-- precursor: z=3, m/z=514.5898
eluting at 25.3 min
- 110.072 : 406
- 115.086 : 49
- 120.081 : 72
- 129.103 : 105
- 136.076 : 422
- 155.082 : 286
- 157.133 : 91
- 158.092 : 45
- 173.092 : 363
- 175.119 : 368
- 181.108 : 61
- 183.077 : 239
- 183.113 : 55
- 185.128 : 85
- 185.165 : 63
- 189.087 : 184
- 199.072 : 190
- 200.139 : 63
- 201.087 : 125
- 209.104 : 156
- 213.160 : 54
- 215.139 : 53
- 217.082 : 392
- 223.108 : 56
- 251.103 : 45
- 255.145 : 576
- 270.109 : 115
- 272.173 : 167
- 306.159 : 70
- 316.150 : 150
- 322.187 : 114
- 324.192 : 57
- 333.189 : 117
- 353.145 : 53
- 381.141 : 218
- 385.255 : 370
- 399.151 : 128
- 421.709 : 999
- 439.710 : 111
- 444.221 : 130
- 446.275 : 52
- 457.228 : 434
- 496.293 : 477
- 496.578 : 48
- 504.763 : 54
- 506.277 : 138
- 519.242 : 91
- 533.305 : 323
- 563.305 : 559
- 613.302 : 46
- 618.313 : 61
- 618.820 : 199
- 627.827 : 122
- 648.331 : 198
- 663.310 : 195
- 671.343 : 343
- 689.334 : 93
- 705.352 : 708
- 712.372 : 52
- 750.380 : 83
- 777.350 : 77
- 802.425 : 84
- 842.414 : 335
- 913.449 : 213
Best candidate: EASEVLAHGN[Deamidated]SISAR 99%
Mods: deamidation on N10
Precursor mass error: -0.4 ppm
Bond coverage: 11 of 14
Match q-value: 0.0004
Taxon: Paracoccus denitrificans
Neutral mass: 1540.748 Da
Assigned peaks:
110.072 → H immonium
157.133 → LA-CO internal
158.092 → y1-NH3
173.092 → a2
175.119 → y1
181.108 → AH-CO internal
183.077 → b2-H2O
185.128 → LA internal
185.165 → VL-CO internal
189.087 → SE-CO internal
199.072 → SE-H2O internal
201.087 → b2
209.104 → AH internal
213.160 → VL internal
217.082 → SE internal
270.109 → b3-H2O
316.150 → SEV internal
322.187 → LAH internal
333.189 → y3
399.151 → b4-H2O
421.709 → y8++
446.275 → y4
457.228 → y9++
504.763 → y10-H2O++
533.305 → y5
563.305 → y11++
618.820 → y12-H2O++
627.827 → y12++
648.331 → y6
671.343 → y13++
705.352 → y7
842.414 → y8
913.449 → y9

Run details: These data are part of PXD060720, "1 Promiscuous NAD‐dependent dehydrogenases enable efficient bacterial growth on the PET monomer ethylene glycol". Source species: Paracoccus denitrificans SD1. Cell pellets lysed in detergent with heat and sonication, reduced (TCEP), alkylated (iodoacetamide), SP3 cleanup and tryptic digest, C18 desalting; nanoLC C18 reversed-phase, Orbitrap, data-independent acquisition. Sample details: material: cells. The peptides come from proteins digested with trypsin. Instrument = Orbitrap Exploris 480; fragmentation = HCD.